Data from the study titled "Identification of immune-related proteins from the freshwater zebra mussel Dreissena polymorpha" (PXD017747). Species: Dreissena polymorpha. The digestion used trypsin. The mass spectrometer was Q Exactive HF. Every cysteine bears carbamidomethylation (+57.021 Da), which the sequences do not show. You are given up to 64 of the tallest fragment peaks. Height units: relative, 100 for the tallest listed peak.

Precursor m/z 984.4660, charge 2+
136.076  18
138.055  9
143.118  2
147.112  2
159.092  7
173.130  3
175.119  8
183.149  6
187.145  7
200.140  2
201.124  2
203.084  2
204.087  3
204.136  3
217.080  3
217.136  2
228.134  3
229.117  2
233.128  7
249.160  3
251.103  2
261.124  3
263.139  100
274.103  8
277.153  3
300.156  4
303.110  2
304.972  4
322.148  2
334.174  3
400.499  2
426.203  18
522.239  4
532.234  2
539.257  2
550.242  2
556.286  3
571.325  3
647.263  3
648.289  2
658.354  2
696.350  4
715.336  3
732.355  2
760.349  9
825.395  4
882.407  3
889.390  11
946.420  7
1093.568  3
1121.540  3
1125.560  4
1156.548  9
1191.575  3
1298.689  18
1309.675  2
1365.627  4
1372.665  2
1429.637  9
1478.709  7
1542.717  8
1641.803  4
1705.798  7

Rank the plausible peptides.
TM(+15.99)HGGFLEGPISEGIYPF (0.95)

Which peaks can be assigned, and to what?
- immonium Y, 136.076
- internal IS-CO, 173.130
- internal IS, 201.124
- internal SE, 217.080
- internal YP-CO, 233.128
- internal IY-CO, 249.160
- internal YP, 261.124
- y2, 263.139
- internal SEG, 274.103
- internal IY, 277.153
- internal LEG, 300.156
- internal GIY, 334.174
- y3, 426.203
- b10(2+), 522.239
- b6, 647.263
- b7-CH4SO, 696.350
- b14(2+), 715.336
- a7, 732.355
- b7, 760.349
- b8-CH4SO, 825.395
- b9-CH4SO, 882.407
- b8, 889.390
- b9, 946.420
- b11, 1156.548
- b14, 1429.637
- b15, 1542.717
- b16-CH4SO, 1641.803
- b16, 1705.798

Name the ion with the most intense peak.
Ion: y2. m/z: 263.139. Corresponds to the last 2 residues (PF), charge 1+.

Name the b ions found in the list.
b6, b7, b8, b9, b10, b11, b14, b15 and b16.

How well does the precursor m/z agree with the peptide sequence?
The error is +2.0 ppm, given a calculated m/z of 984.4640.

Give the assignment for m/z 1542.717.
The ion observed at m/z 1542.717 is b15. It represents the first 15 residues (TMHGGFLEGPISEGI), charge 1+.